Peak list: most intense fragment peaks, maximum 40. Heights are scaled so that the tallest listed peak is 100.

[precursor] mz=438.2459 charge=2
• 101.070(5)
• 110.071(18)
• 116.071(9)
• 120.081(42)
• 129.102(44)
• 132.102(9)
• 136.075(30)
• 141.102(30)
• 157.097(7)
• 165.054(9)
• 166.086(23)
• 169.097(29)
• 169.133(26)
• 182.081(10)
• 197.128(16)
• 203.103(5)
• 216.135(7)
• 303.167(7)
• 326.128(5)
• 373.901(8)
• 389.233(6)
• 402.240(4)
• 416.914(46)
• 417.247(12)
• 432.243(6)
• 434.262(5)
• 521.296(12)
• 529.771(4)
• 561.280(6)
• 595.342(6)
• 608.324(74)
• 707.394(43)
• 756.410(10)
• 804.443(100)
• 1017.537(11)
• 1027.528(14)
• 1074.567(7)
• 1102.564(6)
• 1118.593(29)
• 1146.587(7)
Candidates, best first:
1) APVSSKSSL (99%)
Calculated mass: 874.4760 Da
Error: +1.4 ppm
Matched intensity: 48%
Organism: Homo sapiens
Observed mass: 874.477 Da
Fragment ions: y1 (132.102) | a2 (141.102) | b2 (169.097) | PV-CO internal (169.133) | PV internal (197.128) | SK internal (216.135) | SSK internal (303.167) | y4 (434.262) | y5 (521.296) | y6 (608.324) | y7 (707.394) | y8 (804.443)

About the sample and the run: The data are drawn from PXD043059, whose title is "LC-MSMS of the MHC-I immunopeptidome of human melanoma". Sample source (organism): Homo sapiens. Recorded for this sample: extract: MHC class I immunoprecipitated peptides. The workflow contained no protease digestion step. Instrument: orbitrap.